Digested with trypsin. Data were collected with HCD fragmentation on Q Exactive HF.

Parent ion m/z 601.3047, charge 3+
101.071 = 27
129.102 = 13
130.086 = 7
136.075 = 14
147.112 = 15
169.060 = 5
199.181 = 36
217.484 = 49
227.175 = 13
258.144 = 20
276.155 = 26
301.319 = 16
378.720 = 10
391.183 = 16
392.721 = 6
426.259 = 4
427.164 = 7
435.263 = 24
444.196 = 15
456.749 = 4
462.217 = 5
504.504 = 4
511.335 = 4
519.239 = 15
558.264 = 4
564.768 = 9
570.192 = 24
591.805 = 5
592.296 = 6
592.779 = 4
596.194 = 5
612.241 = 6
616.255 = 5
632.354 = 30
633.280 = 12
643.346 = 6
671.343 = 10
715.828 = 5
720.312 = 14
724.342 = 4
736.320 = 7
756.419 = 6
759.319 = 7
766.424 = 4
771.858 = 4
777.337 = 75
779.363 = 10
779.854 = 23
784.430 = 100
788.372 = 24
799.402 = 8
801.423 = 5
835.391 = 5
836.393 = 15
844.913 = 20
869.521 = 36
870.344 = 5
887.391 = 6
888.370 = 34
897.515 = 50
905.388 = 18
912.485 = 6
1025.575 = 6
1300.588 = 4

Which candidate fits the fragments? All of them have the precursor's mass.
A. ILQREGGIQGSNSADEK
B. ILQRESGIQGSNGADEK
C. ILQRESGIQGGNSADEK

B; ILQRESGIQGSNGADEK.

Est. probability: 0.99
Labelled peaks:
784.430 b7
777.337 y8
897.515 b8
199.181 a2
869.521 a8
888.370 y9-NH3
101.071 immonium Q
276.155 y2
788.372 y15++
779.854 y15-NH3++
258.144 y2-H2O
844.913 y16++
905.388 y9
391.183 y3
444.196 y9-H2O++
519.239 y5
836.393 y16-NH3++
147.112 y1
720.312 y7
129.102 y1-H2O
227.175 b2
633.280 y6
779.363 y15-H2O++
759.319 y8-H2O
130.086 y1-NH3
887.391 y9-H2O
392.721 b7++
1025.575 b9
616.255 y6-NH3
462.217 y4
715.828 y14-NH3++
724.342 y14++
766.424 b7-H2O
511.335 b4